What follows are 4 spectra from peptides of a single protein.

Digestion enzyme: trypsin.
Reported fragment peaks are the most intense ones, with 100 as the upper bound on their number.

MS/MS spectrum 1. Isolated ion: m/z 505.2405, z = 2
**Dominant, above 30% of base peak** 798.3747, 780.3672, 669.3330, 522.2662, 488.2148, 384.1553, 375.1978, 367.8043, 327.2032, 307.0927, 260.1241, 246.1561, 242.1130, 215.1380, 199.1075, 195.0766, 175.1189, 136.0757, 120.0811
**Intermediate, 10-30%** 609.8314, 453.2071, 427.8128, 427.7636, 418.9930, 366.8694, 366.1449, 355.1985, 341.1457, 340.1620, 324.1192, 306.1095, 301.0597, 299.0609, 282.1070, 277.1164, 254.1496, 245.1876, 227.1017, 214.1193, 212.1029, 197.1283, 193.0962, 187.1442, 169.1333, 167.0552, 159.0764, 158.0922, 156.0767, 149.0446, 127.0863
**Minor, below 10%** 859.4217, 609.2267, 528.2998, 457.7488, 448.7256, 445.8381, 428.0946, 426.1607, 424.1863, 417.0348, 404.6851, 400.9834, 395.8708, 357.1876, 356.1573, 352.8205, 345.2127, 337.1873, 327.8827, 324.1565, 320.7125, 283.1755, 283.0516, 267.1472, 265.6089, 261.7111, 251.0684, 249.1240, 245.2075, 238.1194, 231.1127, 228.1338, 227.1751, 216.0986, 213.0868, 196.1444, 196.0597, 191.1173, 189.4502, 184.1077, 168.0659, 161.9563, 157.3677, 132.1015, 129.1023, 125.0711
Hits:
1) NPEFFEAR, probability 99%
Peak labels: 175.1189 y1, 246.1561 y2, 375.1978 y3, 522.2662 y4, 669.3330 y5, 798.3747 y6, 212.1029 b2, 341.1457 b3, 488.2148 b4, 158.0922 y1-NH3, 357.1876 y3-H2O, 780.3672 y6-H2O, 195.0766 b2-NH3, 324.1192 b3-NH3, 184.1077 a2, 424.1863 int. EFF, 120.0811 imm(F)

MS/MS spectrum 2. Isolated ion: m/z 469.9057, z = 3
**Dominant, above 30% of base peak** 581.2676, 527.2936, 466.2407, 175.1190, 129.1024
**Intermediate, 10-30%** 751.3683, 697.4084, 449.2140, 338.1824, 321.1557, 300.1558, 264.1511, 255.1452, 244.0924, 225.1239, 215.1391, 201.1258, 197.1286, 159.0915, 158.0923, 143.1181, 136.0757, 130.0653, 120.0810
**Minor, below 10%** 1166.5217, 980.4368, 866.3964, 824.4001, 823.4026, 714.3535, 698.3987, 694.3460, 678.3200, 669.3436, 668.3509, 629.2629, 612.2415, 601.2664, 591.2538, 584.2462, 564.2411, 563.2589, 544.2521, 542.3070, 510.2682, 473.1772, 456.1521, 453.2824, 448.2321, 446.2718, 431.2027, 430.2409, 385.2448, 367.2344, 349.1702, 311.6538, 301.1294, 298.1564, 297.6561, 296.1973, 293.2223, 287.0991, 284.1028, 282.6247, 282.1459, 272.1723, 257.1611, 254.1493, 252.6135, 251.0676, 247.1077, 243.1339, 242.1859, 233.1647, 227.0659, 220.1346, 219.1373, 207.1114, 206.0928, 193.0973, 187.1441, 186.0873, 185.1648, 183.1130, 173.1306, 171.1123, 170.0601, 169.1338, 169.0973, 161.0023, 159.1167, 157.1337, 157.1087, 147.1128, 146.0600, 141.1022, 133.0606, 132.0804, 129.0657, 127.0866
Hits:
1) IKWNDGLDQYR, probability 99%
Peak labels: 175.1190 y1, 338.1824 y2, 466.2407 y3, 581.2676 y4, 694.3460 y5, 751.3683 y6, 866.3964 y7, 980.4368 y8, 1166.5217 y9, 242.1859 b2, 542.3070 b4, 714.3535 b6, 157.1087 y1-H2O, 158.0923 y1-NH3, 321.1557 y2-NH3, 448.2321 y3-H2O, 449.2140 y3-NH3, 563.2589 y4-H2O, 564.2411 y4-NH3, 282.6247 y4-NH3^2, 349.1702 b6-NH3^2, 287.0991 int. NDG, 473.1772 int. WNDG, 544.2521 int. KWND, 136.0757 imm(Y), 159.0915 imm(W)

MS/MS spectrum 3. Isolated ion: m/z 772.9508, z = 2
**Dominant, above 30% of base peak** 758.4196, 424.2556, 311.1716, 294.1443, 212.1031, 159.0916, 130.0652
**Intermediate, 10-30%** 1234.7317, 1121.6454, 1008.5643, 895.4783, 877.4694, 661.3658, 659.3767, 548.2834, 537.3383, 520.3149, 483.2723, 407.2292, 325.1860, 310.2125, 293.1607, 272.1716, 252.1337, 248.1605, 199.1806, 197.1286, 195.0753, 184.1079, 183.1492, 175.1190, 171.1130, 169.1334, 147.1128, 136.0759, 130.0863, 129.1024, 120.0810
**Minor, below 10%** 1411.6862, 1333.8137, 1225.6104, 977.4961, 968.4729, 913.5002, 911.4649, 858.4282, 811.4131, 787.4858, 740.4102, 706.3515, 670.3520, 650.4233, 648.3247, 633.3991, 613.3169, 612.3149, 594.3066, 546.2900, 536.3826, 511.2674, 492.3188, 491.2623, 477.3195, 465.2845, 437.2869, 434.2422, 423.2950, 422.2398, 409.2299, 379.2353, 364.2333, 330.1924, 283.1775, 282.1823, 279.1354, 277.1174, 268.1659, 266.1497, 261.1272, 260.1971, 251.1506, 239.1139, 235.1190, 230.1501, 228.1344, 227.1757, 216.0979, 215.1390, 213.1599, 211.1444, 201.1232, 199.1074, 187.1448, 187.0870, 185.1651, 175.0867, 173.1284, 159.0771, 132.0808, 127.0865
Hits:
1) NPVLLLHPLGGWTK, probability 99%
Peak labels: 147.1128 y1, 248.1605 y2, 434.2422 y3, 491.2623 y4, 548.2834 y5, 661.3658 y6, 758.4196 y7, 895.4783 y8, 1008.5643 y9, 1121.6454 y10, 1234.7317 y11, 212.1031 b2, 311.1716 b3, 424.2556 b4, 537.3383 b5, 650.4233 b6, 787.4858 b7, 129.1024 y1-H2O, 130.0863 y1-NH3, 230.1501 y2-H2O, 740.4102 y7-H2O, 877.4694 y8-H2O, 195.0753 b2-NH3, 293.1607 b3-H2O, 294.1443 b3-NH3, 407.2292 b4-NH3, 520.3149 b5-NH3, 633.3991 b6-NH3, 184.1079 a2, 283.1775 a3, 169.1334 int. PV-CO, 171.1130 int. LG, 183.1492 int. PL-CO, 185.1651 int. VL-CO, 197.1286 int. PV, 199.1806 int. LL-CO, 211.1444 int. PL, 213.1599 int. VL, 227.1757 int. LL, 228.1344 int. LGG, 235.1190 int. HP, 251.1506 int. LH, 268.1659 int. PLG, 310.2125 int. PVL, 325.1860 int. PLGG, 364.2333 int. LLH, 423.2950 int. PVLL, 477.3195 int. LLLH, 511.2674 int. PLGGW, 536.3826 int. PVLLL, 612.3149 int. PLGGWT, 159.0916 imm(W)

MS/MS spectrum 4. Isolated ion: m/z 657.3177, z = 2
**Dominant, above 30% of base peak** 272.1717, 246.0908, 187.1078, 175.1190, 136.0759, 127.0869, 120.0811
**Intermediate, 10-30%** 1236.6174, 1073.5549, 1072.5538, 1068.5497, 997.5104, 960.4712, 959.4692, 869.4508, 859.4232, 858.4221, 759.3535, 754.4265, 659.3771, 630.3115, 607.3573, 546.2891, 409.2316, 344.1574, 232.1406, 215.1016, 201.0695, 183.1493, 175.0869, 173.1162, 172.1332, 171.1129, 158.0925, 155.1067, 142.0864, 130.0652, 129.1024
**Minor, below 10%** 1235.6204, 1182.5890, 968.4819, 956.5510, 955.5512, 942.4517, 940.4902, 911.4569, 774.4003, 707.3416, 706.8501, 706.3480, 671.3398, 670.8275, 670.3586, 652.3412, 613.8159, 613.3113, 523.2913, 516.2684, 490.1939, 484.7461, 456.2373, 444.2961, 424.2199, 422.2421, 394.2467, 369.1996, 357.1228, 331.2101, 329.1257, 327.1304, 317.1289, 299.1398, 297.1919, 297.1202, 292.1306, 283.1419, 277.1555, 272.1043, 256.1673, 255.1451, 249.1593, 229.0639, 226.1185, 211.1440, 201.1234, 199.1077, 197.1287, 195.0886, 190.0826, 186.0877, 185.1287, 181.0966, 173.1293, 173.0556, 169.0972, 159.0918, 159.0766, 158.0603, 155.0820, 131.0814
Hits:
1) MNAGADFYIVGR, probability 99%
Peak labels: 175.1190 y1, 232.1406 y2, 331.2101 y3, 444.2961 y4, 607.3573 y5, 754.4265 y6, 869.4508 y7, 940.4902 y8, 997.5104 y9, 1068.5497 y10, 1182.5890 y11, 246.0908 b2, 317.1289 b3, 158.0925 y1-NH3, 369.1996 y6-NH3^2, 229.0639 b2-NH3, 357.1228 b4-NH3, 523.2913 int. FYIV, 120.0811 imm(F), 136.0759 imm(Y)

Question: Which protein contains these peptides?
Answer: Bifunctional 3'-phosphoadenosine 5'-phosphosulfate synthase (PTSG_04127, F2U6N6, Salpingoeca rosetta).

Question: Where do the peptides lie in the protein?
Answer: NPEFFEAR (322-329), IKWNDGLDQYR (369-379), NPVLLLHPLGGWTK (428-441), MNAGADFYIVGR (493-504).

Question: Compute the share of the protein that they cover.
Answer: They cover 45 of 613 residues (7%).